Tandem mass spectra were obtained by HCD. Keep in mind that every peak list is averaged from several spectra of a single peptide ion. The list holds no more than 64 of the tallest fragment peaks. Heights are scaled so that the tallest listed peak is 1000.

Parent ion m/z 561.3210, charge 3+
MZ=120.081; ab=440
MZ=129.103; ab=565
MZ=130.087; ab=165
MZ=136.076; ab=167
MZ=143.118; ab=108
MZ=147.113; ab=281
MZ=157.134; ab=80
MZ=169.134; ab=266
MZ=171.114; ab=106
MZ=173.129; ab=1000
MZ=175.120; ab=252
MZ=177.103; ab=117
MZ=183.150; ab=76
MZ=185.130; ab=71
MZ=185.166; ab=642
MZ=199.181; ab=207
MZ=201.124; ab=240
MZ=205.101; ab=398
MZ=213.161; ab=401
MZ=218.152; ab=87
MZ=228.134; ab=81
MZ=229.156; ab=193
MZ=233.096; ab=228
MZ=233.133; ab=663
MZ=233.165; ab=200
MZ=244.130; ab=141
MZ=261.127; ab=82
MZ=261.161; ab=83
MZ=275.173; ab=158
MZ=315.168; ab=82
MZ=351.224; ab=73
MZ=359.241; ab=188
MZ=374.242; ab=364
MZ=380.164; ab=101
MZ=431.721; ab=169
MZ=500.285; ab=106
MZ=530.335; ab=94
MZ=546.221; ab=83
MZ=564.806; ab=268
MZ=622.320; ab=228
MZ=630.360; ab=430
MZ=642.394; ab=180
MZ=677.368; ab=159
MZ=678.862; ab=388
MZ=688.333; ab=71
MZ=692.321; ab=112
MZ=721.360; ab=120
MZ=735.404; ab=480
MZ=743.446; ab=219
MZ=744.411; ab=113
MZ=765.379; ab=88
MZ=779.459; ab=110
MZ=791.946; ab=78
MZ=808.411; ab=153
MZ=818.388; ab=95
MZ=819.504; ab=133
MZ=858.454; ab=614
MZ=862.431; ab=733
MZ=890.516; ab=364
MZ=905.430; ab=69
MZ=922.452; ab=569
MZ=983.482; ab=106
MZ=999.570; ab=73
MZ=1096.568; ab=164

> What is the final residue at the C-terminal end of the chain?
Lysine [K].

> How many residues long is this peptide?
The peptide has 16 residues.

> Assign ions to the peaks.
mz,ion
129.103,y1-H2O
130.087,y1-NH3
147.113,y1
185.166,a2
201.124,y2-NH3
213.161,b2
218.152,y2
228.134,int(VGA)
275.173,y3
374.242,y4
500.285,y10++
564.806,y11++
622.320,y12++
678.862,y13++
735.404,y14++
791.946,y15++
999.570,y10

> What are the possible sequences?
VLILDEPTRGVDVGAK (confident, 99%)

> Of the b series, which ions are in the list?
b2.

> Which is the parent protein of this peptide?
Ribose import ATP-binding protein RbsA (rbsA, P04983), residues 416 to 431.

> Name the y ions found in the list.
y1, y2, y3, y4, y10, y11, y12, y13, y14 and y15.